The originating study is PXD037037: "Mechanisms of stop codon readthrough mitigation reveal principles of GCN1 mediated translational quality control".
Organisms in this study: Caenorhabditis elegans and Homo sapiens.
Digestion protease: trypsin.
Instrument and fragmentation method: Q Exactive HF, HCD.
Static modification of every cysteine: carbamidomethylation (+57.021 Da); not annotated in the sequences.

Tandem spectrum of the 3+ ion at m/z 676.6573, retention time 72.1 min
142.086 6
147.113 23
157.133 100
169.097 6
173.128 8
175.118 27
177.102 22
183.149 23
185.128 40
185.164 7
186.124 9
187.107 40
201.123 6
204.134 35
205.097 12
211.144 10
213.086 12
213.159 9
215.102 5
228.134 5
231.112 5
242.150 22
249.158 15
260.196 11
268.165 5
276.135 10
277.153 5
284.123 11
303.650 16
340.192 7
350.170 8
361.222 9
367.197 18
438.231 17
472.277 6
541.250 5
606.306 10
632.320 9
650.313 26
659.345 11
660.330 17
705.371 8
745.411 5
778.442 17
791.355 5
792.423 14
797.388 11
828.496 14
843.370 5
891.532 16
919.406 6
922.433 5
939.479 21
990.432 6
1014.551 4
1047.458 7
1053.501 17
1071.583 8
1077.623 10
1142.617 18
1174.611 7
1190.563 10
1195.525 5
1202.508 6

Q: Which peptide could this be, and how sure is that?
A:
1) ALGFASYGAHGAQFPDAYGK, 0.99

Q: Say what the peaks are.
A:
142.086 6 ?
147.113 23 y1
157.133 100 a2
169.097 6 ?
173.128 8 ?
175.118 27 ?
177.102 22 internal GF-28
183.149 23 ?
185.128 40 b2
185.164 7 ?
186.124 9 y2-18
187.107 40 y2-17
201.123 6 ?
204.134 35 y2
205.097 12 internal GF
211.144 10 ?
213.086 12 internal PD
213.159 9 ?
215.102 5 ?
228.134 5 ?
231.112 5 ?
242.150 22 b3
249.158 15 ?
260.196 11 ?
268.165 5 ?
276.135 10 internal QF
277.153 5 ?
284.123 11 internal PDA
303.650 16 ?
340.192 7 ?
350.170 8 y3-17
361.222 9 ?
367.197 18 y3
438.231 17 y4
472.277 6 ?
541.250 5 ?
606.306 10 ?
632.320 9 ?
650.313 26 y6
659.345 11 ?
660.330 17 ?
705.371 8 ?
745.411 5 ?
778.442 17 ?
791.355 5 ?
792.423 14 ?
797.388 11 y7
828.496 14 ?
843.370 5 ?
891.532 16 ?
919.406 6 ?
922.433 5 y18(2+)
939.479 21 ?
990.432 6 ?
1014.551 4 ?
1047.458 7 ?
1053.501 17 y10
1071.583 8 ?
1077.623 10 ?
1142.617 18 ?
1174.611 7 ?
1190.563 10 y11
1195.525 5 ?
1202.508 6 ?

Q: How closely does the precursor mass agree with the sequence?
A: The error is -1.8 ppm relative to the theoretical m/z of 676.6585.

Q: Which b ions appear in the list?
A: b2 and b3.

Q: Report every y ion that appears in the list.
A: y1, y2, y3, y4, y6, y7, y10, y11 and y18.